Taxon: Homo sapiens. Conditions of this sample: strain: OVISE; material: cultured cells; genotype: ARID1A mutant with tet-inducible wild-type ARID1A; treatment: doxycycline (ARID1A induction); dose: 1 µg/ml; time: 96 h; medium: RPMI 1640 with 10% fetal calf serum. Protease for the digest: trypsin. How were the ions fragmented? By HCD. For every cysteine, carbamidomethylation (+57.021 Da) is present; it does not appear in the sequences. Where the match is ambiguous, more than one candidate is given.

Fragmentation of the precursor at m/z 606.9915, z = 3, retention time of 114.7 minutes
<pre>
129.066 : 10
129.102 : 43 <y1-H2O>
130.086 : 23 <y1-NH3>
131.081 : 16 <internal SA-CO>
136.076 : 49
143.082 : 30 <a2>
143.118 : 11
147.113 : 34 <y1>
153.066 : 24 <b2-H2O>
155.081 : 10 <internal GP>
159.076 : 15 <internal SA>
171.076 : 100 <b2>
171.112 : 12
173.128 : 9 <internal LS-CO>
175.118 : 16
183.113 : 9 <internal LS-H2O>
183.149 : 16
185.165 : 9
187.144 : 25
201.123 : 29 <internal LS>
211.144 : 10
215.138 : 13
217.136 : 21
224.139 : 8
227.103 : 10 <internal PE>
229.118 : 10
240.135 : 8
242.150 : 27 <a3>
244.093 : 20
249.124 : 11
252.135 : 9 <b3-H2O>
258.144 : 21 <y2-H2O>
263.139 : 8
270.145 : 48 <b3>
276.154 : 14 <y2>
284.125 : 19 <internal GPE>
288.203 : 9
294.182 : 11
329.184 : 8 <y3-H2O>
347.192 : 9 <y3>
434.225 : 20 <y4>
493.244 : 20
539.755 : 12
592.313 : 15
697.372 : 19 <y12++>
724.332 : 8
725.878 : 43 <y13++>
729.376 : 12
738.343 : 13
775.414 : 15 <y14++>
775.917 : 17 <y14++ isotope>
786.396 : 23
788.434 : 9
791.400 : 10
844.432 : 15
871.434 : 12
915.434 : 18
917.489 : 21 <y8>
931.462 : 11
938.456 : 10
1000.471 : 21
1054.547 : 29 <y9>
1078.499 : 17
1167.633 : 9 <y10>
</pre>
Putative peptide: [Acetyl]-AGVVGPELHEQLLSAEK (confidence 99%)
Mods: acetylation on the N-terminus | Calculated monoisotopic mass: 1817.9523 Da | Error: +0.2 ppm | Intensity explained: 57%